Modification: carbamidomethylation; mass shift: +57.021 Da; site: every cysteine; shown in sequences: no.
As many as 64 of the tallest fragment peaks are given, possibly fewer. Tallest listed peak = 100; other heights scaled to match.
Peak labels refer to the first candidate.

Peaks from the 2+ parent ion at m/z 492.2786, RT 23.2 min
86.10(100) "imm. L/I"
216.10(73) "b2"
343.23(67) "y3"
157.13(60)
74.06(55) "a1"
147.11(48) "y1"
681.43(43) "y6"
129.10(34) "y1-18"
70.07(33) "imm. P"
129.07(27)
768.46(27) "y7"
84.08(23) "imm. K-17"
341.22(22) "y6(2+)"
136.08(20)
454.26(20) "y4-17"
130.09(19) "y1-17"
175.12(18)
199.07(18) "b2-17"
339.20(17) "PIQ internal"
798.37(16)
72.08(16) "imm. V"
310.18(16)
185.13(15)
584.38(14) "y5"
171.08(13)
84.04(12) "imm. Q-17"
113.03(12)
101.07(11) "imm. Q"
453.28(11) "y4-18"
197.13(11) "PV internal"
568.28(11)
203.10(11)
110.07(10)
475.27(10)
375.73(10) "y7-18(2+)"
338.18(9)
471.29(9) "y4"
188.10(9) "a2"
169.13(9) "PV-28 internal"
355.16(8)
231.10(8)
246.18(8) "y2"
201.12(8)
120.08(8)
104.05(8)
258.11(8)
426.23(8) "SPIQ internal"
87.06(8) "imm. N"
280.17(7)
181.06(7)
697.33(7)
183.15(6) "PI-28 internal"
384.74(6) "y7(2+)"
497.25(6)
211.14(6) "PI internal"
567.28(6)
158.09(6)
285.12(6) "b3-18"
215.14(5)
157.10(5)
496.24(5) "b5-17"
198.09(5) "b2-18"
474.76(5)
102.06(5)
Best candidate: TNSPIQPVK
ID confidence: near certain, 99%
Runners-up: none found
Chemical formula: C43H74N12O14; Theoretical neutral mass: 982.5447 Da; Precursor error: -2.1 ppm; Intensity explained: 68%; Cleavages seen: 7 of 8; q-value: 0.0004; Neutral mass: 982.543 Da

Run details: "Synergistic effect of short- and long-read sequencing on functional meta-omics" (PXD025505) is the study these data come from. Proteins co-extracted from frozen feces (Qiagen AllPrep, APP buffer precipitation); 1 µg run into one SDS gel band, in-gel reduction, alkylation and trypsin digestion; nanoLC-MS/MS with a 120 min gradient on a Q Exactive HF, data-dependent top-10. Conditions of this sample: organism: human gut metagenome; material: feces; clinical group: healthy; extract: protein fraction from sequential DNA/RNA/protein extraction, in-gel tryptic digest. Proteins were digested with trypsin. These spectra were measured on Q Exactive HF.